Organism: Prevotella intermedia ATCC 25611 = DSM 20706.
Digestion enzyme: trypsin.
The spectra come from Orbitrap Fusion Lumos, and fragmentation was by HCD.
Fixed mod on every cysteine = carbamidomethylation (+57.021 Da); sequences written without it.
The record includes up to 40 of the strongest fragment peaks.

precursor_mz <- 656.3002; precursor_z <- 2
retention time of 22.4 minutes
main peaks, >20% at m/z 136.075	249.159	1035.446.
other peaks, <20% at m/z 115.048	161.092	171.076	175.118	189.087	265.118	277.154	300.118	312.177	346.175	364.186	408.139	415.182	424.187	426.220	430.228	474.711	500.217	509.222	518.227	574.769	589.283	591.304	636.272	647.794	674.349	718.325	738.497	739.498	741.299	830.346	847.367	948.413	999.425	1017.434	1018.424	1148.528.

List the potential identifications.
YISTEEYNHR (confident, 99%)

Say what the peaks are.
| m/z | ion |
|---|---|
| 1035.446 | y(8) |
| 249.159 | a(2) |
| 136.075 | Y immonium |
| 948.413 | y(7) |
| 718.325 | y(5) |
| 277.154 | b(2) |
| 847.367 | y(6) |
| 518.227 | y(8) 2+ |
| 589.283 | y(4) |
| 175.118 | y(1) |
| 1018.424 | y(8)-NH3 |
| 574.769 | y(9) 2+ |
| 474.711 | y(7) 2+ |
| 1017.434 | y(8)-H2O |
| 426.220 | y(3) |
| 1148.528 | y(9) |
| 364.186 | b(3) |
| 312.177 | y(2) |
| 509.222 | y(8)-H2O 2+ |
| 424.187 | y(6) 2+ |
| 346.175 | b(3)-H2O |
| 161.092 | internal-ST-CO |
| 171.076 | internal-ST-H2O |
| 415.182 | y(6)-H2O 2+ |
| 189.087 | internal-ST |
| 830.346 | y(6)-NH3 |

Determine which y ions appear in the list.
y1, y2, y3, y4, y5, y6, y7, y8 and y9.

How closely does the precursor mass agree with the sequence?
Calc. m/z 656.3018, error -2.5 ppm.

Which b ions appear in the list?
b2 and b3.